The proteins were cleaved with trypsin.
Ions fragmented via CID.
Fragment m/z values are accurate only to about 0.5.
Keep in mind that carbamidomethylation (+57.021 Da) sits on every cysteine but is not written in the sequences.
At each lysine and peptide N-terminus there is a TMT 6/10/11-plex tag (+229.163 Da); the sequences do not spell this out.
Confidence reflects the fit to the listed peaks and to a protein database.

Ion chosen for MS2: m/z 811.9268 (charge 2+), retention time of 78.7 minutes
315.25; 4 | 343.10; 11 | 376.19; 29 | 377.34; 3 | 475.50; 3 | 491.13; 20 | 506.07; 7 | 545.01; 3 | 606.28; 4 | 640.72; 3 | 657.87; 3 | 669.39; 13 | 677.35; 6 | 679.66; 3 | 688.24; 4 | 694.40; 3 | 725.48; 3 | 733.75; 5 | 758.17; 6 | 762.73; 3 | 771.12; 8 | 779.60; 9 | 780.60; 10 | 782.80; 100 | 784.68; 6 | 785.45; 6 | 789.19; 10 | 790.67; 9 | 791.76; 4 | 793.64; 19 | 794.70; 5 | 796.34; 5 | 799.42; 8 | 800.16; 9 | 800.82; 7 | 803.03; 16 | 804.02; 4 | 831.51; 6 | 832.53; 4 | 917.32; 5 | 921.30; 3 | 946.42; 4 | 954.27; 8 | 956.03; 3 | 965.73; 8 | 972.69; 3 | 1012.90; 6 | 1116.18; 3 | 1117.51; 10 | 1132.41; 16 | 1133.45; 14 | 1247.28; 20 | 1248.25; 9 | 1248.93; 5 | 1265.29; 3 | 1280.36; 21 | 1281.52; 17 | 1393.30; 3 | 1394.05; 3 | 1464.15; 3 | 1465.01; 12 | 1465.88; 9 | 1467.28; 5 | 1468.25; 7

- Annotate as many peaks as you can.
  376.19 -> y1; 491.13 -> y2; 606.28 -> y3; 677.35 -> y4; 954.27 -> y6; 1117.51 -> y7; 1280.36 -> y8; 640.72 -> y8++; 343.10 -> b1; 506.07 -> b2; 669.39 -> b3; 946.42 -> b5; 1132.41 -> b7; 1247.28 -> b8; 315.25 -> a1; 803.03 -> p-H2O++; 377.34 -> y1 iso1; 1133.45 -> b7 iso1; 1248.25 -> b8 iso1; 1281.52 -> y8 iso1

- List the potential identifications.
  IYYYNADDK
Estimated probability: 99%

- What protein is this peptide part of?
  Pre-mRNA-processing factor 40 homolog B (PRPF40B, Q6NWY9, Homo sapiens), residues 108 to 116 (other genes whose proteins hold it: 1).

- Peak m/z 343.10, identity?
  m/z 343.10 is assigned as b1, that is, the first residue (I), charge 1+.